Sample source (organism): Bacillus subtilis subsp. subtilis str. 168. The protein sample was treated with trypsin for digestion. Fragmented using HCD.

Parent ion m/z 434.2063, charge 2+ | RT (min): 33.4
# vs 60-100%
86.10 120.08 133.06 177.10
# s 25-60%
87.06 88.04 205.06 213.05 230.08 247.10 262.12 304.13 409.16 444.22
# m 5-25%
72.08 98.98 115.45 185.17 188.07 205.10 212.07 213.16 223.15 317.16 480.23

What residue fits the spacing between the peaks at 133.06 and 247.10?
The gap amounts to 114.04; the matching residue is asparagine (N) at residue mass 114.04.

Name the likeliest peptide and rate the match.
GFGM[Oxidation]VINN
Chance of being right: 99%

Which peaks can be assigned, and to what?
a2 177.10
Imm-L/I 86.10
Imm-F 120.08
y1 133.06
Imm-N 87.06
GM[Oxidation] internal 205.06
b5-CH4SO 444.22
y2-NH3 230.08
y2 247.10
GM[Oxidation]V internal 304.13
b3 262.12
b4 409.16
b2 205.10
Imm-V 72.08
VI internal 213.16
VI-CO internal 185.17

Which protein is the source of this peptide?
Cyclic di-AMP receptor B (darB, O31698), residues 106 to 113.

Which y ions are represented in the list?
y1 and y2.